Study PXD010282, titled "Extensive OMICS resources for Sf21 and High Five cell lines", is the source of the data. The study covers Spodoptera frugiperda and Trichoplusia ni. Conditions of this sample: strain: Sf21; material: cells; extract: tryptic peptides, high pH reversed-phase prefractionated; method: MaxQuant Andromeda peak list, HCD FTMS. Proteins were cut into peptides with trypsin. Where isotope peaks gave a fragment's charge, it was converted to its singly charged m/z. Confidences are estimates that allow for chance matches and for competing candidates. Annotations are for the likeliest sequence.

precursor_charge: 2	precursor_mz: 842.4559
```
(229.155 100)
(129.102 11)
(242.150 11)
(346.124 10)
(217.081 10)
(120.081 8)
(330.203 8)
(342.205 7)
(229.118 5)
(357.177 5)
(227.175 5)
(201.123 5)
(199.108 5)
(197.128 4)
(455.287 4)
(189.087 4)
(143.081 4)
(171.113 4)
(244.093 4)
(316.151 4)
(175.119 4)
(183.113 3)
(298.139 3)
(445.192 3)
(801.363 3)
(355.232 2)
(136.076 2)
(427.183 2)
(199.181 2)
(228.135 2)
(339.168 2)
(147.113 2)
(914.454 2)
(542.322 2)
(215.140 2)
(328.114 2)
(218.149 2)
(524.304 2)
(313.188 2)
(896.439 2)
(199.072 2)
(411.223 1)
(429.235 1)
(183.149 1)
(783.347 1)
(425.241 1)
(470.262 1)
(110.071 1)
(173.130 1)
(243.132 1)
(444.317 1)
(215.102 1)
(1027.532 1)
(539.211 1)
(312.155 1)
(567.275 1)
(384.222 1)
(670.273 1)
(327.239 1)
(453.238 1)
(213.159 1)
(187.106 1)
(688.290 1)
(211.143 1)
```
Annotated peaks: y2 229.155; y3 330.203; b2 217.081; b3 346.124; b4 445.192; b7 801.363; b8 914.454; b9 1027.532; y2-H2O 211.143; b2-H2O 199.072; b3-H2O 328.114; b4-H2O 427.183; b6-H2O 670.273; b7-H2O 783.347; b8-H2O 896.439; a2 189.087; int(TP-CO) 171.113; int(VT-CO) 173.130; int(VT-H2O) 183.113; int(DV-CO) 187.106; int(TP) 199.108; int(LL-CO) 199.181; int(VT) 201.123; int(DV) 215.102; int(LL) 227.175; int(VQ) 228.135; int(EV) 229.118; int(QD) 244.093; int(DVT-H2O) 298.139; int(DVT) 316.151; int(EVQ-H2O) 339.168; int(DLL) 342.205; int(EVQ) 357.177; int(LDVT) 429.235; int(DLLL) 455.287; int(QDLL) 470.262
Putative peptide: SEEVQDLLLLDVTPL
Confidence: 99%
Other contenders: none in contention
Mods: none
Mass error: -0.3 ppm
Explained intensity: 75%
Precursor neutral mass: 1682.897 Da
Termini: one end was not made by the enzyme
Stretches of unproven order: S1-E2, Q5-L7, L10-V12, P14-L15